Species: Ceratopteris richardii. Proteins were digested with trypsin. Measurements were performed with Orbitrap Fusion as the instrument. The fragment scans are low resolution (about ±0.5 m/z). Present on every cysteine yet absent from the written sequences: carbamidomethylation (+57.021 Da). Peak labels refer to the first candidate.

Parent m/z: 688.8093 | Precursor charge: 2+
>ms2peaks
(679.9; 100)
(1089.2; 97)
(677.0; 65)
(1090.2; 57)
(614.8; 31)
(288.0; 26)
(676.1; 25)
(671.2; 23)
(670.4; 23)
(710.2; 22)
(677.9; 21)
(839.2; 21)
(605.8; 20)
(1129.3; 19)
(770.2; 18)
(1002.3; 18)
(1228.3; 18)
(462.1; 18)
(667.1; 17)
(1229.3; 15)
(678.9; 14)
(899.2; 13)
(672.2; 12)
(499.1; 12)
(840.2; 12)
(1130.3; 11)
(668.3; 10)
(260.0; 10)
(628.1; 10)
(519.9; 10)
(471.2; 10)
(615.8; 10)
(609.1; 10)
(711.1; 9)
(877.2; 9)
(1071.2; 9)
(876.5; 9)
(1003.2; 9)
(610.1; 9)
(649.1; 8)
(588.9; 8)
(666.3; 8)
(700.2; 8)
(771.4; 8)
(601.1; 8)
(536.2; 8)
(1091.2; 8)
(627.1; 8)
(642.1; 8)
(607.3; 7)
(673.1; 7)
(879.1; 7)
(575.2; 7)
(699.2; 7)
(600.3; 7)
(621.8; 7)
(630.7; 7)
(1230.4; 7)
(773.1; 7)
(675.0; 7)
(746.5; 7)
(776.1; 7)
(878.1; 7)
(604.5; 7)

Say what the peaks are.
a2 = 260.0, b2 = 288.0, y4 = 462.1, y9-H2O++ = 536.2, y5 = 609.1, b5-H2O = 649.1, b5 = 667.1, prec-H2O++ = 679.9, y6 = 710.2, y6 isotope = 711.1, y7 = 839.2, y7 isotope = 840.2, y8 = 1002.3, y8 isotope = 1003.2, y9 = 1089.2, y9 isotope = 1090.2

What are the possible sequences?
TWSYETFGTER [firm, 99%]

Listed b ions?
b2 and b5.

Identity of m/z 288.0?
At m/z 288.0: b2, corresponding to the first 2 residues (TW), charge 1+.

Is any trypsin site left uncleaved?
None present.

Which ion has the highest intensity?
m/z: 679.9 | Ion: prec-H2O++ | Description: the whole peptide after loss of water